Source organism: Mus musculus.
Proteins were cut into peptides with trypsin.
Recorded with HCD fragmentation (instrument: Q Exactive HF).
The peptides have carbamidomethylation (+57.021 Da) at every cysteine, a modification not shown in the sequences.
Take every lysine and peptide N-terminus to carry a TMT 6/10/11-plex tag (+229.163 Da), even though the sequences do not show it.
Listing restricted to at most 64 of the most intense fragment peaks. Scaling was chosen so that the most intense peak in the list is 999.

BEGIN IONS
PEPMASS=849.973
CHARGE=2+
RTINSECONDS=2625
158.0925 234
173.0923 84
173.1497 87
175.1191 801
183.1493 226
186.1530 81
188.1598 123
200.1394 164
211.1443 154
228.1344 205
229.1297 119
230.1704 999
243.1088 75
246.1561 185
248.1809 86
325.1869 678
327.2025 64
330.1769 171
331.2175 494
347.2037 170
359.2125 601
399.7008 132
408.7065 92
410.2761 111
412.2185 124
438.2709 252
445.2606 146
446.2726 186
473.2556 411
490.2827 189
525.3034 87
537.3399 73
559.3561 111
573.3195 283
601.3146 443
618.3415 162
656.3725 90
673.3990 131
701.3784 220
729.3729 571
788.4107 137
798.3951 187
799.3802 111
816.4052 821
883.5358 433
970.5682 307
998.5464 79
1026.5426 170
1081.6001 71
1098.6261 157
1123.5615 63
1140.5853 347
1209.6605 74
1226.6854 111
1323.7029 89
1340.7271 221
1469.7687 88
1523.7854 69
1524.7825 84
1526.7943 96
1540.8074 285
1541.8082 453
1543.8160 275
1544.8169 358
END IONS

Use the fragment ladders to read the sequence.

In neutral form, the 2+ precursor at m/z 849.973 has a mass of 1697.931 Da.

y-ion ladder, read starting at the C-terminus, from H2O plus a proton (19.018):
y1 175.1191: +156.1013 = R
y2 246.1561: +71.0370 = A
y3 347.2037: +101.0476 = T
y4 446.2726: +99.0689 = V
y5 559.3561: +113.0835 = L/I
y6 673.3990: +114.0429 = N
y8 883.5358: +210.1368 = a gap that may be L/I + P (this step gives no order)
y9 970.5682: +87.0324 = S
y10 1098.6261: +128.0579 = Q
y11 1226.6854: +128.0593 = Q
y12 1340.7271: +114.0417 = N
What remains between the final y ion and the whole peptide (MH+)? 358.21 = E with the terminal +229.16

The b-ion series, read from the N-terminus, with a start of 1.007 (one proton):
b1 359.2125: +358.2052 = E with the terminal +229.16
b2 473.2556: +114.0431 = N
b3 601.3146: +128.0590 = Q
b4 729.3729: +128.0583 = Q
b5 816.4052: +87.0323 = S
b7 1026.5426: +210.1374 = a gap that may be L/I + P (this step gives no order)
b8 1140.5853: +114.0427 = N

That gives ENQQS<210.1374>NLVTAR; these steps do not settle the rest. Any L could be I.

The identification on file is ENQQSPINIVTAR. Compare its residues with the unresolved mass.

The gap of 210.1374 is PI, calculated 210.137.
The peptide's calculated mass is 1697.926 Da.

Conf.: confident, 99%
Peak labels: 175.12 y(1); 246.16 y(2); 347.20 y(3); 446.27 y(4); 559.36 y(5); 673.40 y(6); 883.54 y(8); 970.57 y(9); 1098.63 y(10); 1226.69 y(11); 1340.73 y(12); 359.21 b(1); 473.26 b(2); 601.31 b(3); 729.37 b(4); 816.41 b(5); 1026.54 b(7); 1140.59 b(8); 158.09 y(1)-NH3; 229.13 y(2)-NH3; 330.18 y(3)-NH3; 656.37 y(6)-NH3; 1081.60 y(10)-NH3; 1209.66 y(11)-NH3; 1323.70 y(12)-NH3; 798.40 b(5)-H2O; 799.38 b(5)-NH3; 1123.56 b(8)-NH3; 331.22 a(1); 445.26 a(2); 573.32 a(3); 701.38 a(4); 788.41 a(5); 998.55 a(7); 173.09 internal TA; 183.15 internal PI-CO; 200.14 internal IN-CO; 211.14 internal PI; 228.13 internal IN; 243.11 internal NQ; 325.19 internal PIN; 327.20 internal NIV; 412.22 internal SPIN; 438.27 internal PINI; 537.34 internal PINIV; 230.17 cleaved tag